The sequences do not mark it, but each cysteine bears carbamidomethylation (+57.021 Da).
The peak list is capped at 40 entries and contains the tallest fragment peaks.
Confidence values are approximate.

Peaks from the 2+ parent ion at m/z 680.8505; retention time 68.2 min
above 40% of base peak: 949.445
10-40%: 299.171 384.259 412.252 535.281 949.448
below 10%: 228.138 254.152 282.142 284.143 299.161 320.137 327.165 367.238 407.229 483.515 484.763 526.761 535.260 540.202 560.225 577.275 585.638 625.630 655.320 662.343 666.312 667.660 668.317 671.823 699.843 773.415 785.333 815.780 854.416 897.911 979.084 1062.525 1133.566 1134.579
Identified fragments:
m/z 666.312: y6
m/z 949.445: y8
m/z 1062.525: y9
m/z 1133.566: y10
m/z 228.138: b2
m/z 299.171: b3
m/z 412.252: b4
m/z 282.142: b3-NH3
m/z 384.259: a4
m/z 1134.579: y10 13C
Potential peptides:
* INALPWMSAETK (confidence 0.90)
Monoisotopic mass: 1359.6857 Da
Share of listed intensity explained: 54%
Source protein: Endothelin-converting enzyme/putative endopeptidase (SAMN05444388_108136, A0A1M5RHI3)
Order not fixed by the main ion series: I1-N2, P5-W6, M7-K12

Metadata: The specimen is from Flavobacterium johnsoniae. Sample details: medium: CYE medium. Enzyme used for proteolysis: trypsin. Spectra were acquired on timsTOF Pro.